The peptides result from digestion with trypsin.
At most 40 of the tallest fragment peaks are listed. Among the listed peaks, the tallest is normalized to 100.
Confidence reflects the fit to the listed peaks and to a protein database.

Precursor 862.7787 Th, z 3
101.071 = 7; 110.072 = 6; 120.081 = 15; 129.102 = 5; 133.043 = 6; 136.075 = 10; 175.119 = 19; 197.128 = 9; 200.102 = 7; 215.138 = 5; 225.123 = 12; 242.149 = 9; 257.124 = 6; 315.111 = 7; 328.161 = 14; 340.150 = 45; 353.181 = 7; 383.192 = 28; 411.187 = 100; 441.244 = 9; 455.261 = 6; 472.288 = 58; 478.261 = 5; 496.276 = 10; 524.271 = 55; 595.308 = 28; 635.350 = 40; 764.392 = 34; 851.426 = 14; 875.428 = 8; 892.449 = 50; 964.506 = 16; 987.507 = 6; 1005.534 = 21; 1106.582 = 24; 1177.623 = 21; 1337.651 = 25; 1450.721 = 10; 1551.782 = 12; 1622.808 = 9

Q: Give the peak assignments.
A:
mz,ion
175.119,y1
472.288,y4
635.350,y5
764.392,y6
892.449,y7
1005.534,y8
1106.582,y9
1177.623,y10
1337.651,y11
1551.782,y13
1622.808,y14
225.123,b2
340.150,b3
411.187,b4
524.271,b5
595.308,b6
851.426,b8
964.506,b9
455.261,y4-NH3
875.428,y7-NH3
197.128,a2
383.192,a4
496.276,a5
200.102,AQ internal
215.138,TL internal
242.149,QI internal
257.124,QQ internal
328.161,AQQ internal
441.244,LAQQ internal
101.071,imm Q
133.043,imm C(cam)
136.075,imm Y

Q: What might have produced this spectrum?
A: [Gln->pyro-Glu]-QLDALAQQIATLC[Carbamidomethyl]ATLQEYPSIR (prob. 99%)

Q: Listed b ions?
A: b2, b3, b4, b5, b6, b8 and b9.

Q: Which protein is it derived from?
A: Syntaxin-binding protein 2 (Stxbp2, Q64324), residues 168 to 190.

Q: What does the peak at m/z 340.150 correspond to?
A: mz=340.150; ion=b3; description=the first 3 residues (QLD), charge 1+